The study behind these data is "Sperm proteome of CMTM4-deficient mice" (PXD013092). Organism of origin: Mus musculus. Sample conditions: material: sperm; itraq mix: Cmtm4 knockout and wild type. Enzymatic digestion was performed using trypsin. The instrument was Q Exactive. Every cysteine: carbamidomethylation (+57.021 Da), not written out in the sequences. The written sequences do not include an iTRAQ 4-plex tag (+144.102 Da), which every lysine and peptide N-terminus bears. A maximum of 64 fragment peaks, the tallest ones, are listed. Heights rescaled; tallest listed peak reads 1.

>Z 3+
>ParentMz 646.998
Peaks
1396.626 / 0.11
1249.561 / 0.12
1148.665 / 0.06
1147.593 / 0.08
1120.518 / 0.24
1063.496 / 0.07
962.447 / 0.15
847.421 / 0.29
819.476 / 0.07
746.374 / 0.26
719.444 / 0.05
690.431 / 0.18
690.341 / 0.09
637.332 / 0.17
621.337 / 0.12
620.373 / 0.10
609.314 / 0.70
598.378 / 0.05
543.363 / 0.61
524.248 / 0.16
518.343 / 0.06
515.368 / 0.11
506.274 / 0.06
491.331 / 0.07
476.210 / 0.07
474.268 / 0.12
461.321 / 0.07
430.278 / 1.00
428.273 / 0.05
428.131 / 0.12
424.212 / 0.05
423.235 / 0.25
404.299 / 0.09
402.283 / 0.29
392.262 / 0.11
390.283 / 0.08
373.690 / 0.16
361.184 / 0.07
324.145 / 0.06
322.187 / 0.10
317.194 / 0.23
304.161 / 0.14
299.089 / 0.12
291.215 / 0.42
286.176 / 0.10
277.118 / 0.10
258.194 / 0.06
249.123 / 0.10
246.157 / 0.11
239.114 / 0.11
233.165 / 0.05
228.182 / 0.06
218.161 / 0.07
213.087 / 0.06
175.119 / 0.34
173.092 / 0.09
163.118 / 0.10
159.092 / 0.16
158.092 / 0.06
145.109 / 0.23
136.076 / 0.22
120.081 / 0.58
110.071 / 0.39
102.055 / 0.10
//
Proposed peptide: TALIFEGTDTHWTFR (0.99)
PTMs: only the fixed ones; Monoisotopic mass: 1937.9757 Da; Matched intensity: 69%; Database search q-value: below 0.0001; Protein match: Long-chain fatty acid transport protein 4 (Slc27a4, Q91VE0); Residues: 91-105; Observed mass: 1937.972 Da
Interpreted peaks:
- imm E, 102.055
- imm H, 110.071
- imm F, 120.081
- cleaved tag, 145.109
- y1-NH3, 158.092
- imm W, 159.092
- y1, 175.119
- a1, 218.161
- int. TH, 239.114
- b1, 246.157
- int. TF, 249.123
- int. FE, 277.118
- b2, 317.194
- y2, 322.187
- int. HW, 324.145
- y5^2+, 373.690
- a3, 402.283
- y3, 423.235
- y6^2+, 424.212
- b3, 430.278
- a4, 515.368
- b4, 543.363
- y4, 609.314
- b5, 690.431
- y5, 746.374
- b6, 819.476
- y6, 847.421
- y7, 962.447
- y8, 1063.496
- y9, 1120.518
- y10, 1249.561
- y11, 1396.626